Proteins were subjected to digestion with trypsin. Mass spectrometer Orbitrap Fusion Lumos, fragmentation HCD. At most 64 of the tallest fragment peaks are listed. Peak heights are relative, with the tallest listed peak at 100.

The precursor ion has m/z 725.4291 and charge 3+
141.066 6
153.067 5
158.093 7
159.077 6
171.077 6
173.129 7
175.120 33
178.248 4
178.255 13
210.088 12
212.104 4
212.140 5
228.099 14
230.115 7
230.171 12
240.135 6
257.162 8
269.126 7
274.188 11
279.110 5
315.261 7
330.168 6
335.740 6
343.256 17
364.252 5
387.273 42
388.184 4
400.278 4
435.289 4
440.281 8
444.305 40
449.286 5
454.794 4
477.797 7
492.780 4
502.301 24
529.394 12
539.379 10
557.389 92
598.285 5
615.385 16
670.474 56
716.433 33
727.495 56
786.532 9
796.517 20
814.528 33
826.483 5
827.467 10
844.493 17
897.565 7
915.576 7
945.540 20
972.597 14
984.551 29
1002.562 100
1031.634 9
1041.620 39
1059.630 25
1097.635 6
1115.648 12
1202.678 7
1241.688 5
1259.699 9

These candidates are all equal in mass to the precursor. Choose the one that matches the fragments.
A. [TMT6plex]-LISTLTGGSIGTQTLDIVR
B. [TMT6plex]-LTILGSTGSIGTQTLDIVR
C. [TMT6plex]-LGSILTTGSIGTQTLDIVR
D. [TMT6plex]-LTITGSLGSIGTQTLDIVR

(B)
The number of matched b and y ions is 16 for A, 21 for B, 18 for C and 18 for D.

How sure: 99%
Annotation: 141.066 is int TG-18; 158.093 is y1-17; 159.077 is int TG; 175.120 is y1; 212.104 is int TQ-18; 230.115 is int TQ; 230.171 is tag ion; 257.162 is y2-17; 274.188 is y2; 315.261 is a1; 330.168 is int TLD; 343.256 is b1; 387.273 is y3; 388.184 is int GTQT; 444.305 is b2; 492.780 is y9-18^2; 502.301 is y4; 529.394 is a3; 539.379 is b3-18; 557.389 is b3; 615.385 is y5; 670.474 is b4; 716.433 is y6; 727.495 is b5; 786.532 is a6; 796.517 is b6-18; 814.528 is b6; 826.483 is y7-18; 827.467 is y7-17; 844.493 is y7; 897.565 is b7-18; 915.576 is b7; 945.540 is y8; 972.597 is b8; 984.551 is y9-18; 1002.562 is y9; 1031.634 is a9; 1041.620 is b9-18; 1059.630 is b9; 1097.635 is y10-18; 1115.648 is y10; 1202.678 is y11; 1241.688 is y12-18; 1259.699 is y12